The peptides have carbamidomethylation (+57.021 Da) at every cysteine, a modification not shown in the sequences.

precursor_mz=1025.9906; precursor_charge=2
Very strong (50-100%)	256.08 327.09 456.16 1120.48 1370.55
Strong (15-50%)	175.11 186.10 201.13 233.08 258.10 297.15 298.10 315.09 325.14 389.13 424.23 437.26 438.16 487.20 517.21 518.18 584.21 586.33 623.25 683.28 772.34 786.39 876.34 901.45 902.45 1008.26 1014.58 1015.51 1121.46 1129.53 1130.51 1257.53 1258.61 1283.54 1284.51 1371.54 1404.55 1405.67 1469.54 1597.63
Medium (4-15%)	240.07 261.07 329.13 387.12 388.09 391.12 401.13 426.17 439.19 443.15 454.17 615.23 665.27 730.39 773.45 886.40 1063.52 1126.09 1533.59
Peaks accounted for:
175.11: y1 +R
487.20: y4 +LQA
586.33: y5 +V
772.34: y7 +GE
901.45: y8 +E
1014.58: y9 +L
1129.53: y10 +D
1257.53: y11 +Q
1404.55: y12 +F
1533.59: y13 +E
261.07: b2 +M(ox)I
389.13: b3 +Q
518.18: b4 +E
233.08: a2
773.45: y7 isotope
1015.51: y9 isotope
1405.67: y12 isotope
Sequence: M(ox)IQEEFQDLEGEVLQAR (99%)
PTMs: oxidation on M1
Matched intensity: 27%
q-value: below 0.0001
Organism: Trichodesmium erythraeum
Measured neutral mass: 2049.967 Da
Order not shown by the fragments: M1-I2, G11-E12, L14-A16

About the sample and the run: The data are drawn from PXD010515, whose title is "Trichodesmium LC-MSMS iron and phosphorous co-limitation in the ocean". Taxonomy: Trichodesmium erythraeum IMS101. The sample: strain: IMS101. The protease used was trypsin. MS/MS acquired on Orbitrap Fusion. Fragments were measured at unit resolution, so match them within 0.5 m/z.